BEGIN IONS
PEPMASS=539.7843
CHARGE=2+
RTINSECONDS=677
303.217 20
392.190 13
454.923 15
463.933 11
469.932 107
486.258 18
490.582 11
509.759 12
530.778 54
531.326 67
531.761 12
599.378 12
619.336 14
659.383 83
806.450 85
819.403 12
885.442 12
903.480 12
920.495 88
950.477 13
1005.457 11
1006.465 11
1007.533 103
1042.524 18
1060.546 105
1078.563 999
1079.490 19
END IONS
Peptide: ASNFQLDRK (very strong)
Mods: none
Formula: C46H75N15O15
Calculated monoisotopic mass: 1077.5567 Da
Mass error: -2.5 ppm
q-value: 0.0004
Organism: Bos taurus
Neutral mass: 1077.554 Da
Order taken from the database: L6-D7, R8-K9
Annotation:
1078.563 → p
1007.533 → y8
920.495 → y7
806.450 → y6
659.383 → y5
531.326 → y4
530.778 → p-H2O++
303.217 → y2
903.480 → y7-NH3

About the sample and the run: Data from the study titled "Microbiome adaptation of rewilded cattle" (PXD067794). Sample source (organism): Bos taurus. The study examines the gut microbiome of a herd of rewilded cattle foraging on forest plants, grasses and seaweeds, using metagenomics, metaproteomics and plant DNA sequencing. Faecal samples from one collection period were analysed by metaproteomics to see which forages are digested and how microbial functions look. Sample details: material: feces; setting: rewilded free-ranging herd, forest and coastal foraging; extract: microbial cell protein, in-gel tryptic digest. Peptides were produced with trypsin as the protease. Source instrument: timsTOF Pro.